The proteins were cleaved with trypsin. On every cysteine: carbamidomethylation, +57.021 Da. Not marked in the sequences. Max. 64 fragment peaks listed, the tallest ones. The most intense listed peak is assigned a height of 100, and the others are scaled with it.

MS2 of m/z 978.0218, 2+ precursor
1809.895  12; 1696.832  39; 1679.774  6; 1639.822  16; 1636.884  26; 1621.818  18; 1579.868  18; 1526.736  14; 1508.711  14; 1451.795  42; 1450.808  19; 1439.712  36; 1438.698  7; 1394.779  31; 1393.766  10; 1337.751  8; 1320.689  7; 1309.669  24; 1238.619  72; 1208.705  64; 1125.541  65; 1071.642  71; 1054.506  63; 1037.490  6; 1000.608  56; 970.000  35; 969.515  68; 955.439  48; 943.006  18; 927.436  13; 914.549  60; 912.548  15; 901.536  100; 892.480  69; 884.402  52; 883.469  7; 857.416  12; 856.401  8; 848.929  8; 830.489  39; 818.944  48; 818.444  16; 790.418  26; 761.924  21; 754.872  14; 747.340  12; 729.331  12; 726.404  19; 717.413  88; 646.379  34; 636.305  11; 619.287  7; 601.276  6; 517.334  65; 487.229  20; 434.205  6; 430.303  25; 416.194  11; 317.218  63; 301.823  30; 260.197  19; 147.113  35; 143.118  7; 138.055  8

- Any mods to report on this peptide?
  None.

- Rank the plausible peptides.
    ATFGGAGGQHAVAIAESLGIK (prob. 99%)

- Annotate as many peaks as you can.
  147.113 → y1
260.197 → y2
317.218 → y3
430.303 → y4
517.334 → y5
646.379 → y6
717.413 → y7
830.489 → y8
901.536 → y9
1000.608 → y10
1071.642 → y11
1208.705 → y12
1393.766 → y14
1450.808 → y15
818.444 → y18++
434.205 → b5
619.287 → b8
747.340 → b9
884.402 → b10
955.439 → b11
1054.506 → b12
1125.541 → b13
1238.619 → b14
1309.669 → b15
1438.698 → b16
883.469 → y19-NH3++
416.194 → b5-H2O
487.229 → b6-H2O
601.276 → b8-H2O
729.331 → b9-H2O
1037.490 → b12-NH3
1508.711 → b17-NH3
754.872 → b17-NH3++
1621.818 → b18-NH3
856.401 → a10
969.515 → parent-NH3++

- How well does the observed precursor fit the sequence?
  The deviation from the calculated m/z of 978.0209 is +0.9 ppm.

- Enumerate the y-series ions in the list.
  y1, y2, y3, y4, y5, y6, y7, y8, y9, y10, y11, y12, y14, y15 and y18.

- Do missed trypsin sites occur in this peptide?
  None.

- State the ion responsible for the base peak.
  Ion y9 is the peak at m/z 901.536: the last 9 residues (AIAESLGIK), charge 1+.